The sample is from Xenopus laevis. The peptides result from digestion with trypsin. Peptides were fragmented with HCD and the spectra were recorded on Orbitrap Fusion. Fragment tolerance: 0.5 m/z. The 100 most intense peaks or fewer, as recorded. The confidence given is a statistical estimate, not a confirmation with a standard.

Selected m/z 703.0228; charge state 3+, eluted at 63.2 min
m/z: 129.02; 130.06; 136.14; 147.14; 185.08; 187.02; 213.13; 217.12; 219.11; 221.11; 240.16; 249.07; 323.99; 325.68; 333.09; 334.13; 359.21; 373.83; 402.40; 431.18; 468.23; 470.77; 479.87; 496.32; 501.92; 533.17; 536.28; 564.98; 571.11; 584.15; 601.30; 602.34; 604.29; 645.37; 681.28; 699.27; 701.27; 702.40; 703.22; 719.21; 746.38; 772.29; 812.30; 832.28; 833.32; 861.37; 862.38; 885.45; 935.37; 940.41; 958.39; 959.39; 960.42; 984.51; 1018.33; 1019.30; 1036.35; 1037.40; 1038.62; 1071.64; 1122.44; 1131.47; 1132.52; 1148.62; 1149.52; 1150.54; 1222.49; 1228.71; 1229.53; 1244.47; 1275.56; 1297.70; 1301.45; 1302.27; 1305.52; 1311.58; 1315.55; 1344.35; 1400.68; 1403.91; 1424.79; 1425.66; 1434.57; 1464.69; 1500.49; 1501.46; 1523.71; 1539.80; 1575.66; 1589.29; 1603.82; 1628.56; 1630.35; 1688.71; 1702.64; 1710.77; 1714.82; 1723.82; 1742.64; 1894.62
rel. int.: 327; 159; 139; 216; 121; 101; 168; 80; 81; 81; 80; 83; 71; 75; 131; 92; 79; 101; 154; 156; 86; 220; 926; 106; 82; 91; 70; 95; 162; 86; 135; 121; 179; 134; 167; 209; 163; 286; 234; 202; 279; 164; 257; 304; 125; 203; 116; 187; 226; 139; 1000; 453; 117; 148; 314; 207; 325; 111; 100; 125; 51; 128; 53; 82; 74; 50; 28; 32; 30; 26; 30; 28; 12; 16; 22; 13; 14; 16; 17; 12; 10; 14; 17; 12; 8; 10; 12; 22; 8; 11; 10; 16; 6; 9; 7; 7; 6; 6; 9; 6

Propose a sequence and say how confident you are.
FTFHADICTLPDTEKQIK (very strong, 99%)

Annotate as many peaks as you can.
y1 = 147.14; y5 = 645.37; y6 = 746.38; y6 2+ = 373.83; y7 = 861.37; y7 2+ = 431.18; y8 = 958.39; y8 2+ = 479.87; y9 = 1071.64; y9 2+ = 536.28; y11 = 1275.56; y13 3+ = 501.92; b2 = 249.07; b4 = 533.17; b5 = 604.29; b6 = 719.21; b7 = 832.28; b8 = 935.37; b8 2+ = 468.23; b9 = 1036.35; b12 2+ = 681.28; y1-H2O = 129.02; y8-H2O = 940.41; b9-H2O = 1018.33; b10-H2O = 1131.47; a2 = 221.11; b7 iso1 = 833.32; y7 iso1 = 862.38; y8 iso1 = 959.39; b9-H2O iso1 = 1019.30; b9 iso1 = 1037.40; b10-H2O iso1 = 1132.52

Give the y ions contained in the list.
y1, y5, y6, y7, y8, y9, y11 and y13.

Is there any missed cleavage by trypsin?
n = 1; after K15.

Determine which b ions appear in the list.
b2, b4, b5, b6, b7, b8, b9 and b12.